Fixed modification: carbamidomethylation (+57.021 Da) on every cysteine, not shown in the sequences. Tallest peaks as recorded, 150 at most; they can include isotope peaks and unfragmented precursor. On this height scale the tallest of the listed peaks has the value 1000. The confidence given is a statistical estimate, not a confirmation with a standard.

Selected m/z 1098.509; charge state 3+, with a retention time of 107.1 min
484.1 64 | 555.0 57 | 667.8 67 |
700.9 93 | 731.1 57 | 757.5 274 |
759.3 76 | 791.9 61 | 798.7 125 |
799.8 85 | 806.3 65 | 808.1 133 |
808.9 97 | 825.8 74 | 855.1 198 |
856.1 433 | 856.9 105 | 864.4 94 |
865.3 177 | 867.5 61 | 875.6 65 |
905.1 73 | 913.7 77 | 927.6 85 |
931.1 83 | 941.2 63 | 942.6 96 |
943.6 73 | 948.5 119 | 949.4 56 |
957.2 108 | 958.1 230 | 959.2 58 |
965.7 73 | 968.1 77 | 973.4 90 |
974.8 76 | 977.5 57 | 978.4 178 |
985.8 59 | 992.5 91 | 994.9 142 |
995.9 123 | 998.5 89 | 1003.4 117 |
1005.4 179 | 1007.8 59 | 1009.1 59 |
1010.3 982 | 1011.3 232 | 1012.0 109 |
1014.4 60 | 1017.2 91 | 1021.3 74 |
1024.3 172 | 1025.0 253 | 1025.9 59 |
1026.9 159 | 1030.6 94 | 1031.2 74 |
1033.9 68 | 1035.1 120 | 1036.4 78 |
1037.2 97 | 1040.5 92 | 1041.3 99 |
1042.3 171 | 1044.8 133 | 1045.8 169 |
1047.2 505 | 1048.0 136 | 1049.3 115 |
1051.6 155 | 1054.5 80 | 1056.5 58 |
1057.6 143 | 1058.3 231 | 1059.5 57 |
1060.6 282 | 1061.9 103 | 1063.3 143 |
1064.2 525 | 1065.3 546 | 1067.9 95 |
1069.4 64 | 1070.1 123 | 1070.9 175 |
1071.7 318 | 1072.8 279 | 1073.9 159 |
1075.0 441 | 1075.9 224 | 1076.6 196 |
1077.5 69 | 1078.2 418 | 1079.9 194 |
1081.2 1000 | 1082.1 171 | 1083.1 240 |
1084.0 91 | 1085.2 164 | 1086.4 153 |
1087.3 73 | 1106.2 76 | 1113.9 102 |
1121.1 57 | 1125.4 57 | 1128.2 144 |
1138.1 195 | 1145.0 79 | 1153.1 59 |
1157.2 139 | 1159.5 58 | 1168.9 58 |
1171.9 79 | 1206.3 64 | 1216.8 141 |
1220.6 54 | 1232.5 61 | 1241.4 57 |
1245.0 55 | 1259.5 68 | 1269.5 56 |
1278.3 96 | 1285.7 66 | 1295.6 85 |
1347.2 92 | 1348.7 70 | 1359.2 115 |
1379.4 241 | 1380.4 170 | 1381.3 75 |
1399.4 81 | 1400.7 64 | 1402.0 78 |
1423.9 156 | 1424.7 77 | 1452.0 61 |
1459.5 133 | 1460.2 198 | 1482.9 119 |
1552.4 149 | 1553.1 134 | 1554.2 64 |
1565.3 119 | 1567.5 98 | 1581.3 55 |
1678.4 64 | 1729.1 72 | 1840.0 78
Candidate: DSTLIMQLLRDNLTLWTSDQQDEEAGEGN[Deamidated], weak, 40%; else DSTLIMQLLRDNLTLWTSDQQDEEAGEGN at M+1, very weak, 10%; else DSTLIMQLLRDNLTLWTSDQ[Deamidated]QDEEAGEGN, very weak, 5%; else none of these, weak, 45%
Marked peaks under the best match: 700.9 [b12++]; 757.5 [b13++]; 808.1 [b14++]; 864.4 [b15++]; 998.5 [b9-NH3]; 1051.6 [b18++]; 1359.2 [b23++]; 1400.7 [b12]; 1423.9 [b24++]; 1459.5 [b25++]; 1552.4 [b27++]

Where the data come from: Cleavage enzyme: trypsin. Fragmentation | CID. MS2 resolution: low (0.5 m/z tolerance).